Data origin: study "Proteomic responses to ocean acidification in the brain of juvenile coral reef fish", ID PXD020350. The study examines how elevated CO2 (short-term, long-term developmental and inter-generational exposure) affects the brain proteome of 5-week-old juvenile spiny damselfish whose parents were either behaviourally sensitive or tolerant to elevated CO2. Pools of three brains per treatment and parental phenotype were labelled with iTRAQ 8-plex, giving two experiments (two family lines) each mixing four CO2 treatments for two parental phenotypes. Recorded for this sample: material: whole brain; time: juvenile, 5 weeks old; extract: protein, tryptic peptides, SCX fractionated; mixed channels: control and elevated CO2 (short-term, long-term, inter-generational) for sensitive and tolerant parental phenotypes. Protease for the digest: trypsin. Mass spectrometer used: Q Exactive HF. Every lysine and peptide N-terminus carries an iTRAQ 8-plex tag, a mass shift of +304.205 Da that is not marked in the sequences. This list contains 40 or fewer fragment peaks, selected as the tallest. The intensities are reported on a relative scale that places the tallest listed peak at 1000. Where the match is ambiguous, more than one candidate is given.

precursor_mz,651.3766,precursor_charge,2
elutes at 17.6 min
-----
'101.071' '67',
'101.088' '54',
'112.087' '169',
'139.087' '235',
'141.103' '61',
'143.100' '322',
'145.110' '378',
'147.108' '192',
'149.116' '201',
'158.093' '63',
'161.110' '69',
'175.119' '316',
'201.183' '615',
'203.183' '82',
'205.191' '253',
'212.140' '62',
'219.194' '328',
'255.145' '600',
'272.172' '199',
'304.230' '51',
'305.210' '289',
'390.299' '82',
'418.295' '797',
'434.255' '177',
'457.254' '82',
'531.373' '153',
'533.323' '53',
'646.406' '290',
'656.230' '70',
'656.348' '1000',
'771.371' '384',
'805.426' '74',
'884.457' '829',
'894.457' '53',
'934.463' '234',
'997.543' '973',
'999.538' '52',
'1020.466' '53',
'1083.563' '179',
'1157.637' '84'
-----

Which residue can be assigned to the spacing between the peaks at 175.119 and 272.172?
A gap of 97.053 fits proline (P), residue mass 97.053.

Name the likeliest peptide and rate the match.
ILDAQGQPR
Estimated confidence: near certain, 99%

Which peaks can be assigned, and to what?
101.071 is imm(Q), 112.087 is imm(R-NH3), 158.093 is y1-NH3, 175.119 is y1, 255.145 is y2-NH3, 272.172 is y2, 305.210 is intact tag, 390.299 is a1, 418.295 is b1, 457.254 is y4, 531.373 is b2, 646.406 is b3, 656.348 is y6, 771.371 is y7, 884.457 is y8

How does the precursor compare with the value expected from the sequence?
We calculate m/z 651.3776, so the error is -1.5 ppm.

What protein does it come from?
Calcium-transporting ATPase (A0A3Q1GYX2), residues 612 to 620; it is shared, with other genes numbering 3.

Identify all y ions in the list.
y1, y2, y4, y6, y7 and y8.

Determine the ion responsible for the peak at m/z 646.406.
m/z 646.406: b3, the first 3 residues (ILD), charge 1+.